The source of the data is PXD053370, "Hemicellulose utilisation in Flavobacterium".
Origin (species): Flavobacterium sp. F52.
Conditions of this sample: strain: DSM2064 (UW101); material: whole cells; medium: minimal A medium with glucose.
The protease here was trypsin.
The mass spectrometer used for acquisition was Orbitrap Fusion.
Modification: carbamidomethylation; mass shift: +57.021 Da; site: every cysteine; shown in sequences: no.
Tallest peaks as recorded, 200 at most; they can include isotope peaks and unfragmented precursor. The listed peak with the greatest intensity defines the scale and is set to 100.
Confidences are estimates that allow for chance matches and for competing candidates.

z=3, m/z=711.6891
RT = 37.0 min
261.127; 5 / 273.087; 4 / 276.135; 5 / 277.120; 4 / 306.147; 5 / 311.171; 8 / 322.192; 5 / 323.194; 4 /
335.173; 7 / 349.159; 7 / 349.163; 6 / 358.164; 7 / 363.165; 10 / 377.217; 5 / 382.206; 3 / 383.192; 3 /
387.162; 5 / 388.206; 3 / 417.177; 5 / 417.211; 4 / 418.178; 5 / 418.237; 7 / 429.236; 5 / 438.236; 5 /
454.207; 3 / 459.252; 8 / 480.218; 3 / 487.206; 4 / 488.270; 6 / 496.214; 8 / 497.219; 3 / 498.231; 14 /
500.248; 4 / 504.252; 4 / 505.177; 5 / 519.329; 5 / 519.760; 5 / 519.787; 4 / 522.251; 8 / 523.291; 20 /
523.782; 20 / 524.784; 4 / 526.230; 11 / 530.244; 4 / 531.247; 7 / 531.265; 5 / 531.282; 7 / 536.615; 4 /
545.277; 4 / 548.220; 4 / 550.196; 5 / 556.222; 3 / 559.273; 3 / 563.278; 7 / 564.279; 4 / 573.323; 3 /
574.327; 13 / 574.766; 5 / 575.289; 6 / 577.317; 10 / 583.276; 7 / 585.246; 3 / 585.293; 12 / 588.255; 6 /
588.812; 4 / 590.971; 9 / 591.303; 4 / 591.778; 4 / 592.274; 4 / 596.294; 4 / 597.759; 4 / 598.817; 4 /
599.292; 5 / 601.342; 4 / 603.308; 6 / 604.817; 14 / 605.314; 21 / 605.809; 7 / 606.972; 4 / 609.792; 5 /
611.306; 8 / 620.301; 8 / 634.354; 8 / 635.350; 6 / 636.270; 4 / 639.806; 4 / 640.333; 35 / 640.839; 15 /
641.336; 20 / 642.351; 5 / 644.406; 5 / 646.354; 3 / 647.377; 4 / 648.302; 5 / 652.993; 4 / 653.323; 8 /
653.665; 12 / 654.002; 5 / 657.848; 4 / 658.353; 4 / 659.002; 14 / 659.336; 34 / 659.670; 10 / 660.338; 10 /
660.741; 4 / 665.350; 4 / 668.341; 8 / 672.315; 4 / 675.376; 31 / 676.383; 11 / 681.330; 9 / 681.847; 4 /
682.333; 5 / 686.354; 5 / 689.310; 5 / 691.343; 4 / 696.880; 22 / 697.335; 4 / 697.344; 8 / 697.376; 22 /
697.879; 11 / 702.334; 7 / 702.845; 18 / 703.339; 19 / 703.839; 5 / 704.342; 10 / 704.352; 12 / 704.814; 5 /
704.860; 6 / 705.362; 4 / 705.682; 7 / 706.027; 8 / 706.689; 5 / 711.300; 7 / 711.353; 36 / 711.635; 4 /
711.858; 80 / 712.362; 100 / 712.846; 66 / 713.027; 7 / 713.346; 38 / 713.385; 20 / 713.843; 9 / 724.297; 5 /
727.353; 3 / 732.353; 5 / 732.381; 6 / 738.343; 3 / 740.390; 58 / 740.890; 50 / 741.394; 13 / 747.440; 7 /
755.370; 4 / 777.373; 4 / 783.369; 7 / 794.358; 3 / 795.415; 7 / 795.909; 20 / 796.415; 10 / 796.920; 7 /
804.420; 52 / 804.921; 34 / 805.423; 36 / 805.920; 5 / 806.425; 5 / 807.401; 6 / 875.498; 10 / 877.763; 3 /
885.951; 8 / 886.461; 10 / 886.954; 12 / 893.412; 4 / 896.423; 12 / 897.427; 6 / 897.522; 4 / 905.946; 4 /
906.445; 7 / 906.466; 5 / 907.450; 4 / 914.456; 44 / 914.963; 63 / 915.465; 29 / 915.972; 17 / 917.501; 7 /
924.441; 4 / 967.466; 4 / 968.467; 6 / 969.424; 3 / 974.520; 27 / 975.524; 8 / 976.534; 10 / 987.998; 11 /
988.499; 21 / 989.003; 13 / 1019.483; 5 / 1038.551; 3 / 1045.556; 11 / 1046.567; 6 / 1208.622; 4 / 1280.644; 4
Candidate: SAFGYQSLAYAGLETGVKDR
Posterior probability: 99%
Modified residues: none
Precursor error: -3.9 ppm
Intensity explained: 43%
Bonds covered: 15 of 19
Order taken from the database: S1-A2, G16-V17, K18-R20
Assigned peaks: 276.14: internal AFG, 306.15: b3+, 335.17: a4+, 363.17: b4+, 418.24: y3+, 459.25: y8++, 496.21: internal FGYQ, 497.22: internal FGYQ isotope, 498.23: a5+, 523.29: y10++, 526.23: b5+, 574.33: y5+, 596.29: y11-NH3++, 604.82: y11++, 605.31: y11++ isotope, 636.27: b6-H2O+, 640.33: y12++, 640.84: y12++ isotope, 641.34: y12++ 2nd isotope, 659.00: y18+++, 675.38: y6+, 676.38: y6+ isotope, 696.88: y13++, 697.38: y13++ isotope, 697.88: y13++ 2nd isotope, 705.68: precursor-H2O+++, 706.03: precursor-NH3+++, 724.30: b7-NH3+, 740.39: y14++, 740.89: y14++ isotope, 741.39: y14++ 2nd isotope, 795.42: y15-H2O++, 795.91: y15-NH3++, 796.42: y15-NH3++ isotope, 796.92: y15-NH3++ 2nd isotope, 804.42: y7+, 805.42: y7+ isotope, 806.43: y7+ 2nd isotope, 885.95: y16++, 905.95: y17-NH3++, 906.45: y17-NH3++ isotope, 914.46: y17++, 914.96: y17++ isotope, 915.47: y17++ 2nd isotope, 915.97: y17++ 3rd isotope, 917.50: y8+, 974.52: y9+, 975.52: y9+ isotope, 988.00: y18++, 988.50: y18++ isotope, 989.00: y18++ 2nd isotope, 1045.56: y10+, 1046.57: y10+ isotope, 1208.62: y11+